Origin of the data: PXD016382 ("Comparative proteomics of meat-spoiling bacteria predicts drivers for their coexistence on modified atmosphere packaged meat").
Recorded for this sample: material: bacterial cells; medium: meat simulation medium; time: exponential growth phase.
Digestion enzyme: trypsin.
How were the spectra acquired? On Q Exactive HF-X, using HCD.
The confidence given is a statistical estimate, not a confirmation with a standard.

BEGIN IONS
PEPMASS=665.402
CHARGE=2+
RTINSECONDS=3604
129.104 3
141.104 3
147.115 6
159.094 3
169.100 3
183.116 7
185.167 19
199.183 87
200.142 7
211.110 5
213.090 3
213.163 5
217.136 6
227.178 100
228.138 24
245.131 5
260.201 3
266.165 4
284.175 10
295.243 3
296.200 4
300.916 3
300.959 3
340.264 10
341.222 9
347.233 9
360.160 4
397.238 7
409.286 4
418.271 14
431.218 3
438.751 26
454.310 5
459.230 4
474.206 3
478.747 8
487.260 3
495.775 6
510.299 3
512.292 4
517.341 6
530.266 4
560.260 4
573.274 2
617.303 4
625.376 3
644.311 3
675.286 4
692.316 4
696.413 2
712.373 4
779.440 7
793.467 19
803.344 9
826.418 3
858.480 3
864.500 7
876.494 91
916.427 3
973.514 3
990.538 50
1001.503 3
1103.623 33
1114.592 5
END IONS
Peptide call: LLINPDFVASLK (confident, 99%)
Theoretical neutral mass: 1328.7704 Da; Explained intensity: 74%; Bonds covered: 9 of 11; Order not fixed by the main ion series: D6-F7
Peak annotations:
- 129.10: y1-H2O
- 147.12: y1
- 199.18: a2
- 200.14: int(IN-CO)
- 213.09: int(PD)
- 227.18: b2
- 228.14: int(IN)
- 260.20: y2
- 340.26: b3
- 341.22: int(LIN)
- 347.23: y3
- 360.16: int(PDF)
- 418.27: y4
- 438.75: y8^2+
- 454.31: b4
- 459.23: int(PDFV)
- 474.21: int(NPDF)
- 487.26: y9-NH3^2+
- 495.78: y9^2+
- 517.34: y5
- 530.27: int(PDFVA)
- 617.30: int(PDFVAS)
- 779.44: y7
- 858.48: y8-H2O
- 876.49: y8
- 973.51: y9-NH3
- 990.54: y9
- 1103.62: y10